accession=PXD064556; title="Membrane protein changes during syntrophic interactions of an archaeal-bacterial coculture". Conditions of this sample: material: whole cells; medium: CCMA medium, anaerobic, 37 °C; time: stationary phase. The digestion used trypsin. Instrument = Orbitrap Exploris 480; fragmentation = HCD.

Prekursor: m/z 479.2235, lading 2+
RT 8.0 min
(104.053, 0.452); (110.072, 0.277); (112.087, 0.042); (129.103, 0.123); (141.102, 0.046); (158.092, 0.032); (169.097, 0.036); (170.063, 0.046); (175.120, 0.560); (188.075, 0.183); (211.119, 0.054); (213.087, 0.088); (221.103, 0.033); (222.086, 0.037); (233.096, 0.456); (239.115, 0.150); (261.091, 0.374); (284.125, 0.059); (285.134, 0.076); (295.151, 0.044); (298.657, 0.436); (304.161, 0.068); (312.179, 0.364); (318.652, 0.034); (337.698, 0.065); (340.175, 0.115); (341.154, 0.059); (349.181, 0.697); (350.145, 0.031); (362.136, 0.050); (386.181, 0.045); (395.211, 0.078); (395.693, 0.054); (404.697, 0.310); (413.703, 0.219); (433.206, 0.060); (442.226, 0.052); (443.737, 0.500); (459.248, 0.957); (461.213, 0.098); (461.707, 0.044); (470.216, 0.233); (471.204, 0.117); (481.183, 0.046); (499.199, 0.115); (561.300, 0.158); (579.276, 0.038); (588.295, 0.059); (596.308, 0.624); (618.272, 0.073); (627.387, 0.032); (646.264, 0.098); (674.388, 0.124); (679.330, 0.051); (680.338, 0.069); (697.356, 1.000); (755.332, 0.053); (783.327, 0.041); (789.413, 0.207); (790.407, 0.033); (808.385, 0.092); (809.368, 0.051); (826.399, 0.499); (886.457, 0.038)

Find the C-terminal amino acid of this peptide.
Arginine, symbol R.

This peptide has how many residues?
7 residues in total.

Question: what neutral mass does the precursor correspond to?
Multiplying (m/z − 1.00728) by 2 gives a neutral mass of 956.432 Da.

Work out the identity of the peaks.
y(1)+ +R 175.120 | y(2)+ +H 312.179 | y(3)+ +F 459.248 | y(4)+ +H 596.308 | y(4)++ 298.657 | y(5)+ +T 697.356 | y(5)++ 349.181 | y(6)+ +E 826.399 | y(6)++ 413.703 | b(2)+ +ME 261.091 | b(3)+ +T 362.136 | b(4)+ +H 499.199 | b(5)+ +F 646.264 | b(6)+ +H 783.327 | y(1)-NH3+ 158.092 | y(2)-NH3+ 295.151 | y(3)-NH3+ 442.226 | y(4)-NH3+ 579.276 | y(5)-H2O++ 340.175 | y(6)-H2O+ 808.385 | y(6)-NH3+ 809.368 | y(6)-H2O++ 404.697 | b(4)-H2O+ 481.183 | a(2)+ 233.096 | a(4)+ 471.204 | a(5)+ 618.272 | a(6)+ 755.332 | precursor-H2O++ 470.216 | int(TH-CO) 211.119 | int(TH-H2O) 221.103 | int(TH) 239.115 | int(HF) 285.134 | int(THF) 386.181 | imm. M 104.053 | imm. H 110.072 | imm. R-NH3 112.087

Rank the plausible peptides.
1) METHFHR	confident, 99%
Probable co-eluting peptide: APDIKEER (2+, m/z 479.26): b(2)+ 169.097 | b(3)+ 284.125 | y(2)+ 304.161 | y(3)+ 433.206 | y(4)+ 561.300 | y(5)+ 674.388 | y(6)+ 789.413